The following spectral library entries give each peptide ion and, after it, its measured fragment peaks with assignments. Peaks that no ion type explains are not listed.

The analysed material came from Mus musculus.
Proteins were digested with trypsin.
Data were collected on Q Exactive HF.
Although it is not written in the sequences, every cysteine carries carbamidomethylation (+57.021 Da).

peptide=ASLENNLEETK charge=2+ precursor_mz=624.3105
129.103, 62 = y1-H2O;
130.087, 28 = y1-NH3;
131.082, 32 = a2;
147.113, 52 = y1;
159.077, 38 = b2;
248.161, 52 = y2;
254.150, 45 = b3-H2O;
359.193, 22 = y3-H2O;
506.249, 30 = y4;
733.376, 36 = y6;
847.416, 100 = y7;
958.440, 31 = y8-H2O;
976.456, 72 = y8
Estimated confidence: 99%

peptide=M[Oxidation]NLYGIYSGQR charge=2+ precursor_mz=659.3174
101.071, 17 = imm(Q);
136.076, 45 = imm(Y);
175.119, 38 = y1;
198.088, 20 = b2-CH4SO;
245.058, 14 = b2-NH3;
262.086, 79 = b2;
311.172, 22 = b3-CH4SO;
358.148, 12 = b3-NH3;
375.172, 67 = b3;
447.230, 20 = y4;
610.293, 38 = y5;
780.401, 100 = y7;
943.466, 96 = y8;
1056.539, 25 = y9
Estimated confidence: 99%

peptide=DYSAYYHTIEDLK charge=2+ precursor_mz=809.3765
110.072, 27 = imm(H);
129.103, 81 = y1-H2O;
130.087, 47 = y1-NH3;
136.076, 80 = imm(Y);
147.113, 65 = y1;
251.103, 100 = a2;
260.197, 66 = y2;
279.100, 45 = b2;
348.120, 26 = b3-H2O;
366.129, 23 = b3;
375.223, 20 = y3;
419.158, 37 = b4-H2O;
718.403, 15 = y6;
855.453, 36 = y7;
1018.505, 27 = y8;
1358.548, 25 = b11
Estimated confidence: 99%

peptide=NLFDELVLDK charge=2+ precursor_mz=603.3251
120.081, 62 = imm(F);
129.102, 16 = y1-H2O;
147.113, 13 = y1;
200.139, 100 = a2;
228.135, 24 = b2;
375.221, 18 = y3;
505.230, 9 = internal-LFDE;
587.376, 9 = y5;
831.443, 12 = y7;
978.522, 23 = y8
Estimated confidence: 99%

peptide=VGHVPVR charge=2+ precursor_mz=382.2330
110.072, 100 = imm(H);
129.103, 62 = a2;
175.120, 66 = y1;
294.157, 44 = b3;
371.243, 94 = y3;
470.307, 55 = y4
Estimated confidence: 95%